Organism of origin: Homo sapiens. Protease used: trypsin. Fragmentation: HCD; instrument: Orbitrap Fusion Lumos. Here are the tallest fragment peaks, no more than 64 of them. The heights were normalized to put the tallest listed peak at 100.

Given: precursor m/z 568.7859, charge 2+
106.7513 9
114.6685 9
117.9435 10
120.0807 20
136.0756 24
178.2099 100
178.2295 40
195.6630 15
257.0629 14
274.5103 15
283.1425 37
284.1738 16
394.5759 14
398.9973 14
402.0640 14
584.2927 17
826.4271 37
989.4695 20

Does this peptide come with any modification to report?
Yes - a diglycine remnant of ubiquitin on K3.

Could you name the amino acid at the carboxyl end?
The residue is lysine (K).

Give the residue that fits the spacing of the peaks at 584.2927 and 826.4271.
The interval measures 242.1344 and matches lysine (K) with a diglycine remnant of ubiquitin, residue mass 242.1379.

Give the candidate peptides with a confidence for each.
FYK[GG]NWHK (98%)

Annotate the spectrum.
ion	m/z
y2	284.1738
y4	584.2927
y5	826.4271
a2	283.1425
imm(F)	120.0807
imm(Y)	136.0756

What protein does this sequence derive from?
Large ribosomal subunit protein uL3 (RPL3, P39023), residues 118 to 124.

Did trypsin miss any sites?
Missed sites: 0.